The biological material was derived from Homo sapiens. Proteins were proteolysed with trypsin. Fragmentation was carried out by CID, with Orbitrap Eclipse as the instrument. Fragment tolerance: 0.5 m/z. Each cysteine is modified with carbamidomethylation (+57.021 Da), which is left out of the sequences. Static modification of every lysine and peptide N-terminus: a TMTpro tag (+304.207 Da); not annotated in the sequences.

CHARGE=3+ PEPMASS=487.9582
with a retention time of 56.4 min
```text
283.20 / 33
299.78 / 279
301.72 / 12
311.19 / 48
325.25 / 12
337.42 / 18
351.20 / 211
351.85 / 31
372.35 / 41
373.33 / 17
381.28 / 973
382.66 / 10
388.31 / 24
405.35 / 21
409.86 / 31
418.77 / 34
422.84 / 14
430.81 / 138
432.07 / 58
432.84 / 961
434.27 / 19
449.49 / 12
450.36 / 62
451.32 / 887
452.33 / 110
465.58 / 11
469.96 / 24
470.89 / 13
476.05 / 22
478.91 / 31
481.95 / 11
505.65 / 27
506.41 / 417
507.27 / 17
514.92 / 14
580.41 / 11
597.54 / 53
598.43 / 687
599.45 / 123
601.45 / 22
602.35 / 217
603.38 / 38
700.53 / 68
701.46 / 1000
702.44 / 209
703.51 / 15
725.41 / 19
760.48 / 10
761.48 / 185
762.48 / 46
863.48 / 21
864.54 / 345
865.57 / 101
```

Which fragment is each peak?
y1 +K (451.32), y2 +F (598.43), y2++ (299.78), y3 +Y (761.48), y3++ (381.28), y4++ +V (430.81), b3 +EPA (602.35), b4 +V (701.46), b4++ (351.20), b5 +Y (864.54), b5++ (432.84), b6++ +F (506.41), y1 isotope (452.33), y2 isotope (599.45), b3 isotope (603.38), b4 isotope (702.44), y3 isotope (762.48), b5 isotope (865.57)

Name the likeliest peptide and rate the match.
{"EPAVYFK": 0.99}

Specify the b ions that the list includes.
b3, b4, b5 and b6.